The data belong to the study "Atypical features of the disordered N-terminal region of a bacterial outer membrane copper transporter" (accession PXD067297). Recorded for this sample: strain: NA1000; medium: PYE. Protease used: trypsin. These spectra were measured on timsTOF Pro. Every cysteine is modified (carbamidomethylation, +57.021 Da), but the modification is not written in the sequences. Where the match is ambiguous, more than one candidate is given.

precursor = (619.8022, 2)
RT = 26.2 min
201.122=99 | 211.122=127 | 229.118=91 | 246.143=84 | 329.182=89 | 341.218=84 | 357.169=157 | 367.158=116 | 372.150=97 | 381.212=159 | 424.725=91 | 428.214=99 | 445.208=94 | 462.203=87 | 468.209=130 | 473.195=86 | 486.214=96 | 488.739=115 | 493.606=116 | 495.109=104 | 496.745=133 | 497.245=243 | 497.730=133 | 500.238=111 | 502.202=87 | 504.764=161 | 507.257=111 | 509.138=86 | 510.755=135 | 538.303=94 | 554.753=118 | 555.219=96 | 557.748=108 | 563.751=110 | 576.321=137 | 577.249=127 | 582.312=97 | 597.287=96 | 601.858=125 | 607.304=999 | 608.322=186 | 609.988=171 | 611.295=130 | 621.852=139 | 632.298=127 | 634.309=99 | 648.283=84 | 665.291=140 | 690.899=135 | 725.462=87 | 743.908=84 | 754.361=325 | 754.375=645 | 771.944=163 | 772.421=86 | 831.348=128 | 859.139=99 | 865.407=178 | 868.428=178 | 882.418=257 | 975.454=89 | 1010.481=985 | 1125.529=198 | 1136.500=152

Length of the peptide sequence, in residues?
It contains 10 residues.

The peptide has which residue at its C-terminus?
Residue: lysine (K).

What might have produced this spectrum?
LDQQFPEAYK [98%]

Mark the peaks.
607.30 (y5), 1010.48 (y8), 754.38 (y6), 497.25 (y8-NH3++), 1125.53 (y9), 865.41 (y7-NH3), 381.21 (y3), 496.75 (y8-H2O++), 468.21 (b4-NH3), 611.30 (prec-NH3++), 632.30 (b5), 554.75 (y9-NH3++), 201.12 (a2), 372.15 (internal DQQ), 445.21 (internal FPEA), 229.12 (b2), 329.18 (a3)

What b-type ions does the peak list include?
b2 and b5.

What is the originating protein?
Methyl-accepting chemotaxis protein (CCNA_00348, A0A0H3C535), residues 317 to 326.

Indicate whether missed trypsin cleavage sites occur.
None were missed.

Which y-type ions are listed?
y3, y5, y6, y8 and y9.